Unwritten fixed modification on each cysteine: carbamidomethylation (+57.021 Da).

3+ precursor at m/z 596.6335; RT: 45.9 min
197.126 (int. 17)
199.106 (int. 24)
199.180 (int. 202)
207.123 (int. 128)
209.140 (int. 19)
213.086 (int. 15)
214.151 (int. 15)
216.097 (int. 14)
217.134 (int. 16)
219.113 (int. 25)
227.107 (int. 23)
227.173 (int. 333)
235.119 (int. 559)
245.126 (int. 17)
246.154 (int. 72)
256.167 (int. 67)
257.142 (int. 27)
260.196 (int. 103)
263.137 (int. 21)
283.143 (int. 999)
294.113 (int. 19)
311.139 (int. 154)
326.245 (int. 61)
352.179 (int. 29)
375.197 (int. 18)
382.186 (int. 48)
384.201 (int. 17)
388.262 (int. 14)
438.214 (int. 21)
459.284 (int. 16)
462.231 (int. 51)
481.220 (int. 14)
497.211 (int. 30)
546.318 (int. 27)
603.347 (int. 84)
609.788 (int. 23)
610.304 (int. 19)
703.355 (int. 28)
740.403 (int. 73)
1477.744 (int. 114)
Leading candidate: YFPHFDLQHGSAQIK
Confidence in the match: 0.99
Precursor error: -0.2 ppm; Cleavages seen: 7 of 14; Observed mass: 1786.879 Da
Explained peaks: 207.123 (int. PH-CO), 216.097 (int. GSA), 217.134 (int. FP-CO), 235.119 (int. PH), 245.126 (int. FP), 260.196 (y2), 283.143 (a2), 311.139 (b2), 382.186 (int. FPH), 388.262 (y3), 459.284 (y4), 497.211 (int. PHFD), 546.318 (y5), 603.347 (y6), 740.403 (y7), 1477.744 (y13)

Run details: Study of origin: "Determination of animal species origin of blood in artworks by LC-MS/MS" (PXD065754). The proteins were cleaved with trypsin. The measurements were made on timsTOF HT.